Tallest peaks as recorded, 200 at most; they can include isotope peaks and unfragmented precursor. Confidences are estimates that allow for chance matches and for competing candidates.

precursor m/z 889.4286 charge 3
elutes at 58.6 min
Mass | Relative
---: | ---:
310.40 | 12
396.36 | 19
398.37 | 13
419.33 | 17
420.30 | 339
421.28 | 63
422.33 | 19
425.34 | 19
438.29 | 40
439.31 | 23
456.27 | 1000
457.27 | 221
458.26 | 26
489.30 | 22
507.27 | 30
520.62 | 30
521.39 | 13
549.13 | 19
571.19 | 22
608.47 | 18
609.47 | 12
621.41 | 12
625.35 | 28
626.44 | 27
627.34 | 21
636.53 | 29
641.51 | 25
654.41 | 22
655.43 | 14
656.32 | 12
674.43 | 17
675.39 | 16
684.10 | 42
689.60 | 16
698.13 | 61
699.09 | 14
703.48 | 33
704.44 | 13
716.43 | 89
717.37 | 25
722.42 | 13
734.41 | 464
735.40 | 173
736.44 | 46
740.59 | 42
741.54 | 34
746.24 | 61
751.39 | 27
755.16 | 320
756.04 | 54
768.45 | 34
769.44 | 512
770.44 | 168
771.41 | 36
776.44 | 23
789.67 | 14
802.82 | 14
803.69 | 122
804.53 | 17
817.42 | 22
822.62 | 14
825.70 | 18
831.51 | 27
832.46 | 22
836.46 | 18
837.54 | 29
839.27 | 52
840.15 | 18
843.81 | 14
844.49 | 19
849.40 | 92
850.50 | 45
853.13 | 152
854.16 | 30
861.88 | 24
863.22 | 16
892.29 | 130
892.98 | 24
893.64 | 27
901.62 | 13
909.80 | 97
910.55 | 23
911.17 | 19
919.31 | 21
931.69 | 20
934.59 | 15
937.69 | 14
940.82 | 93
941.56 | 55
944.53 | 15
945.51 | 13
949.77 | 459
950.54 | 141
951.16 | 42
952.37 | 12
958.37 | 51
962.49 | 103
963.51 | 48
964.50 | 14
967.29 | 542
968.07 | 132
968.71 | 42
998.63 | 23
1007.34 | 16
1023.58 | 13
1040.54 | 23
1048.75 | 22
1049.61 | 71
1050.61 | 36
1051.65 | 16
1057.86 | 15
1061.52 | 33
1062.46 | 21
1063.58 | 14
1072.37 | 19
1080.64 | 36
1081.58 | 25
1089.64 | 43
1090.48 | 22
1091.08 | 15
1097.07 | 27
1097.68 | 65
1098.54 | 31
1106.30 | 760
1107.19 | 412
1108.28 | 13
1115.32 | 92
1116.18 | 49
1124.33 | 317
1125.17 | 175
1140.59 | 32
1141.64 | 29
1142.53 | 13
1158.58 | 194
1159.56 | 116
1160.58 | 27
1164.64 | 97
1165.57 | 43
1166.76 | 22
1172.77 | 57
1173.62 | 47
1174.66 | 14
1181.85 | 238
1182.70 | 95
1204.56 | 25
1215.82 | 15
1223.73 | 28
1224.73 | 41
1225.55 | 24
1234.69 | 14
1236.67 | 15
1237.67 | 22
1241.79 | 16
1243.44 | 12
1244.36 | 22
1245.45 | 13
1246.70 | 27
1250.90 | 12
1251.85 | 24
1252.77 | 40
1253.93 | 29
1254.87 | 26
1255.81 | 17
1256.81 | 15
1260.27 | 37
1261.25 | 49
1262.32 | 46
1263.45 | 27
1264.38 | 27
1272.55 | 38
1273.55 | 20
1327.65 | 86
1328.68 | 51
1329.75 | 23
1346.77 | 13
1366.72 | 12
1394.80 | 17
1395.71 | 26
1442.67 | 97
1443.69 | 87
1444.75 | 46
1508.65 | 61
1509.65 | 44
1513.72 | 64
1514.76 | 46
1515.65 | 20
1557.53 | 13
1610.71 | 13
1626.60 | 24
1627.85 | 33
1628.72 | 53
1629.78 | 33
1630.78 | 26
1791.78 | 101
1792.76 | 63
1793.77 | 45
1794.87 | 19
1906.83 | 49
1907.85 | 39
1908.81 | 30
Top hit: (+304.21)-DSFDDRGPSLNPVLDYDHGSR
Probability correct: 99%
Calculated mass: 2665.2675 Da
Matched intensity: 54%
Observed mass: 2665.264 Da
Peak identities: {"420.30": "b1", "421.28": "b1 M+1", "438.29": "y4-H2O", "456.27": "y4", "457.27": "y4 M+1", "489.30": "b2-H2O", "507.27": "b2", "654.41": "b3", "716.43": "y6-H2O", "734.41": "y6", "735.40": "y6 M+1", "751.39": "b4-H2O", "755.16": "b11++", "769.44": "b4", "770.44": "b4 M+1", "803.69": "b12++", "849.40": "y7", "850.50": "y7 M+1", "853.13": "b13++", "892.29": "y16++", "909.80": "b14++", "940.82": "y17-H2O++ or y17-NH3++", "949.77": "y17++", "962.49": "y8", "963.51": "y8 M+1", "967.29": "b15++", "1040.54": "b6", "1061.52": "y9", "1062.46": "y9 M+1", "1106.30": "b17++", "1115.32": "y20-H2O++", "1124.33": "y20++", "1158.58": "y10", "1159.56": "y10 M+1", "1246.70": "b20++"}

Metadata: Sample: Rattus rattus. Sample conditions: material: INS-1E insulinoma cells; strain: INS-1E. Digested with trypsin. Acquired on LTQ Orbitrap Velos with CID. Fragments were measured at unit resolution, so match them within 0.5 m/z.